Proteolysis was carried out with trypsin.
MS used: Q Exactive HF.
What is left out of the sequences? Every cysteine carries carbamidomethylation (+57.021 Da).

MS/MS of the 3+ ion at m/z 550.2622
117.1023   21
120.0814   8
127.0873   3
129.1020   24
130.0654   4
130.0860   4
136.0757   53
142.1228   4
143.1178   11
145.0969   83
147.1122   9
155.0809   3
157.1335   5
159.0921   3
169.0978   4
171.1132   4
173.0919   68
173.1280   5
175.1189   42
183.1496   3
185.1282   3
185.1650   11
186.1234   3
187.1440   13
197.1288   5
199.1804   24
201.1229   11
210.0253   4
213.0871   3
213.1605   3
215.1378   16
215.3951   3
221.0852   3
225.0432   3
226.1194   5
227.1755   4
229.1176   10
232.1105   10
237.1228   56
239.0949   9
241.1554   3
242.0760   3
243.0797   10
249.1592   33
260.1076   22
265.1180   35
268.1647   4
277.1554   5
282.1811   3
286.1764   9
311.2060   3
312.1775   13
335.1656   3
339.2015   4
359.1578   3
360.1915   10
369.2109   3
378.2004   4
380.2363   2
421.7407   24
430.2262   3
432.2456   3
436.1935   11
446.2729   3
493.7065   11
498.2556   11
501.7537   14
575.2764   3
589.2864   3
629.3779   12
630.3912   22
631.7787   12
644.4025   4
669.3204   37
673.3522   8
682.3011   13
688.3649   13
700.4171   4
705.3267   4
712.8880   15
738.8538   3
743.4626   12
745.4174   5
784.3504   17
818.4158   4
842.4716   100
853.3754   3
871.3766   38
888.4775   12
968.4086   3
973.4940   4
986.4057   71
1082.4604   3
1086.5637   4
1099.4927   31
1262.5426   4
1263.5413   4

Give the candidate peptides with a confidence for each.
TALTYIDSDGNWHR (prob. 0.90)

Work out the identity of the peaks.
Y immonium (136.0757), a2+ (145.0969), b2-H2O+ (155.0809), internal AL-CO (157.1335), W immonium (159.0921), b2+ (173.0919), y1+ (175.1189), internal AL (185.1282), internal LT-CO (187.1440), internal LT-H2O (197.1288), internal ID-CO (201.1229), internal LT (215.1378), internal ID (229.1176), internal TY-CO (237.1228), internal YI-CO (249.1592), internal TY (265.1180), b3-H2O+ (268.1647), internal YI (277.1554), b3+ (286.1764), y2+ (312.1775), y5++ (335.1656), internal LTY-H2O (360.1915), b4-H2O+ (369.2109), internal LTY (378.2004), y7++ (436.1935), y8++ (493.7065), y3+ (498.2556), y10++ (631.7787), y5+ (669.3204), y11++ (682.3011), y12++ (738.8538), y6+ (784.3504), y7-H2O+ (853.3754), y7+ (871.3766), y8-H2O+ (968.4086), y8+ (986.4057), y9-NH3+ (1082.4604), y9+ (1099.4927), y10+ (1262.5426), y10+ iso1 (1263.5413)